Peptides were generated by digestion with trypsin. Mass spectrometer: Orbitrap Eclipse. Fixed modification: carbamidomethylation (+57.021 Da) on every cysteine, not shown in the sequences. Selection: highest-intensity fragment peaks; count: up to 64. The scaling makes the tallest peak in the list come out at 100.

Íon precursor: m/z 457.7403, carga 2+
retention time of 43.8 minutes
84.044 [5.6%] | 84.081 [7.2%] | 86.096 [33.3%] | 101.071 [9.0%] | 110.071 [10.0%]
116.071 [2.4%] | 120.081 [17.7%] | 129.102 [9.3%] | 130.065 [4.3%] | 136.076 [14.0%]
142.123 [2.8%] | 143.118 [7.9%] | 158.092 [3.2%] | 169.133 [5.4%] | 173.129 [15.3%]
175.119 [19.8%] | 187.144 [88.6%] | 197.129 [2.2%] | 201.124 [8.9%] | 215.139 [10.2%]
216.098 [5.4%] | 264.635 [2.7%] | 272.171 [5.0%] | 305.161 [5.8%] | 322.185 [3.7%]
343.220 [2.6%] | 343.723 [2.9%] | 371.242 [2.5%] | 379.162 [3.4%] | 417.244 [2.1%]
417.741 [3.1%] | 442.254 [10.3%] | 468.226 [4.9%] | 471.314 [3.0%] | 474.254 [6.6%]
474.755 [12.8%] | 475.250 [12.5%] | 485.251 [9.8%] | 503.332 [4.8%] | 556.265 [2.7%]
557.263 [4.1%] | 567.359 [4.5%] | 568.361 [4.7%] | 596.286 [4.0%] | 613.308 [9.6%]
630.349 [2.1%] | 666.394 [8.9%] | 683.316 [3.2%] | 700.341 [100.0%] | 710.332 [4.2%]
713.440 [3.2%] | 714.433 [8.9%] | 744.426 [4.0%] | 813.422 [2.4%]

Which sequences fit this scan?
TLSQYFR (0.99)

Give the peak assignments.
- 700.341: y5
- 187.144: a2
- 86.096: immonium L/I
- 175.119: y1
- 120.081: immonium F
- 173.129: internal LS-CO
- 136.076: immonium Y
- 215.139: b2
- 485.251: y3
- 613.308: y4
- 101.071: immonium Q
- 201.124: internal LS
- 305.161: y2-NH3
- 84.044: immonium Q-NH3
- 216.098: internal SQ
- 468.226: y3-NH3
- 596.286: y4-NH3
- 322.185: y2
- 379.162: internal SQY
- 683.316: y5-NH3
- 158.092: y1-NH3
- 813.422: y6
- 197.129: b2-H2O